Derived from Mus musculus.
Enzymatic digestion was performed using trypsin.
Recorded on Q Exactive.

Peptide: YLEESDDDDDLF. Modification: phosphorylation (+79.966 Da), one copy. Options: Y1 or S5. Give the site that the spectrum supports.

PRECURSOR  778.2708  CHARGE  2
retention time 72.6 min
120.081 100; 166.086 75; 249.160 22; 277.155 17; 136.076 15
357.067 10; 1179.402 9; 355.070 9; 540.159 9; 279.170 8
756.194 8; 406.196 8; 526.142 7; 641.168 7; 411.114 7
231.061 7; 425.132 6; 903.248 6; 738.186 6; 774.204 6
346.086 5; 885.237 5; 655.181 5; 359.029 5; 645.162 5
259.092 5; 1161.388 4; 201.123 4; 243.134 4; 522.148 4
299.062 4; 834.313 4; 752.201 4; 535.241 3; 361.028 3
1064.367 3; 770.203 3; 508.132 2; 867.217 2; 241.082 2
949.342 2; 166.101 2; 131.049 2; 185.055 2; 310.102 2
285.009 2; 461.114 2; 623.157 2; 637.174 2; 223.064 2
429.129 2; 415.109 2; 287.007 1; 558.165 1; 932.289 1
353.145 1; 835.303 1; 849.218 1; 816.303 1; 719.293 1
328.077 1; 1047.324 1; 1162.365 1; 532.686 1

The location is S5: YLEES(ph)DDDDDLF. Placement on S5 fits b2 at 277.155, b3 at 406.196 and b4 at 535.241; placement on Y1 does not.

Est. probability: 99%
Peaks accounted for: 166.086 y1 +F, 279.170 y2 +L, 277.155 b2 +YL, 406.196 b3 +E, 535.241 b4 +E, 932.289 b7 +S(ph)DD, 1047.324 b8 +D, 719.293 b6-H3PO4, 834.313 b7-H3PO4, 949.342 b8-H3PO4, 1064.367 b9-H3PO4, 1179.402 b10-H3PO4, 249.160 a2, 231.061 int(DD), 241.082 int(EE-H2O), 243.134 int(LE), 259.092 int(EE), 346.086 int(DDD), 461.114 int(DDDD), 120.081 immonium F, 136.076 immonium Y